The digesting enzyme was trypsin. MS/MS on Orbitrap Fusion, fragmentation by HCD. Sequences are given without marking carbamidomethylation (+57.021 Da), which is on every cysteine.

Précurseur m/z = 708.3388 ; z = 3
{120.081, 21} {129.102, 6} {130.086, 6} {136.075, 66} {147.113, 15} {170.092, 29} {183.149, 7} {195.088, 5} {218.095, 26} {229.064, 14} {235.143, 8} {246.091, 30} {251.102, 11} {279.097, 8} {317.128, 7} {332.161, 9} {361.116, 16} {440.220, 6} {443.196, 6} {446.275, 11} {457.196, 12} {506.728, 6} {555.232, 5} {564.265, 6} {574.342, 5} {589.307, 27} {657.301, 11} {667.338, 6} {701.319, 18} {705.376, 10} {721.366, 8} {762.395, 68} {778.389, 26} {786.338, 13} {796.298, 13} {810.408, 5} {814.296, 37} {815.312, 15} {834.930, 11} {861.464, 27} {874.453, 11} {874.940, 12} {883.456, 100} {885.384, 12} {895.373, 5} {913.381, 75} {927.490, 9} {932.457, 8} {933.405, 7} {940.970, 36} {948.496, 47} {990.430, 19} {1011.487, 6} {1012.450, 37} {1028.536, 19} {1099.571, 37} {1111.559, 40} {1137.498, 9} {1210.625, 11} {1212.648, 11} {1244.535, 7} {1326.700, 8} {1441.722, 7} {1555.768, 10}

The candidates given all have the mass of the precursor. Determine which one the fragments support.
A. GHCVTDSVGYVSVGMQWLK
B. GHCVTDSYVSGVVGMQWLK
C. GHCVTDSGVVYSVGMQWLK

GHCVTDSGVVYSVGMQWLK, listed as C. Per candidate, the matched b and y ions number 12 for A, 8 for B and 14 for C.

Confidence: 0.99
Annotated peaks:
129.102: y1-H2O
130.086: y1-NH3
136.075: imm Y
147.113: y1
195.088: b2
251.102: int YS
317.128: int GMQ
446.275: y3
457.196: b9²⁺
506.728: b10²⁺
555.232: b5
705.376: y5
762.395: y6
796.298: b8-H2O
861.464: y7
885.384: a9
895.373: b9-H2O
913.381: b9
948.496: y8
1012.450: b10
1111.559: y9
1210.625: y10
1244.535: b12-H2O